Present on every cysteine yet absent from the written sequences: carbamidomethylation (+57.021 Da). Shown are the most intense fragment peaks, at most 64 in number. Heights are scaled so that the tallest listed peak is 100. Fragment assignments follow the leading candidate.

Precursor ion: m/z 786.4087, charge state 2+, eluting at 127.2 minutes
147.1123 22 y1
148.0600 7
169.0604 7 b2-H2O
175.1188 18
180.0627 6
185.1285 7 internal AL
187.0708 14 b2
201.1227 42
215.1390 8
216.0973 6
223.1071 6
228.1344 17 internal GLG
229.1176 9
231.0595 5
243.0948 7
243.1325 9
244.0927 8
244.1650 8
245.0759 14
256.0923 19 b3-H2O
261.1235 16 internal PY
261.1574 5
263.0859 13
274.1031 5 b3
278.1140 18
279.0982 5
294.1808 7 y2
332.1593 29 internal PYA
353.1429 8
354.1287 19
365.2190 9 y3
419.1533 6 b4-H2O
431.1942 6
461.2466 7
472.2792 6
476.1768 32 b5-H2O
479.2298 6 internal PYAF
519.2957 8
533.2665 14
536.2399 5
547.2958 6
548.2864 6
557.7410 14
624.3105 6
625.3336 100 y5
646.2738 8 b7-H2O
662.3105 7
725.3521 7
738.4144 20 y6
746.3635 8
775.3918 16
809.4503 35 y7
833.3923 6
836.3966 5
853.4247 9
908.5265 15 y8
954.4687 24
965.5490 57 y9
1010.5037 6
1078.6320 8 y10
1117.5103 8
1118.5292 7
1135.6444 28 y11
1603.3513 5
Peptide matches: {"EGSYGLGVALPYAFK": "99%"}
Mods: none
Theoretical neutral mass: 1570.8031 Da
Error: -0.2 ppm
Explained intensity: 53%
Backbone bonds with an ion: 12 of 14
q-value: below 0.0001
Organism: Bdellovibrio bacteriovorus
Measured neutral mass: 1570.803 Da
Residues the ladder does not order: E1-G2, P11-Y12

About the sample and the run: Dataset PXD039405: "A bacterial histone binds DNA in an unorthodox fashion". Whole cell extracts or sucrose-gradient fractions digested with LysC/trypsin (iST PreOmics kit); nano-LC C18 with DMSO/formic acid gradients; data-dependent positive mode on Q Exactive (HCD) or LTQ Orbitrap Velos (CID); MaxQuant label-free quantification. Recorded for this sample: organism: Bdellovibrio bacteriovorus; material: cells; extract: whole cell extract; method: Q Exactive, HCD, 120 min gradient. Digestion: trypsin. Peptide fragmentation: HCD.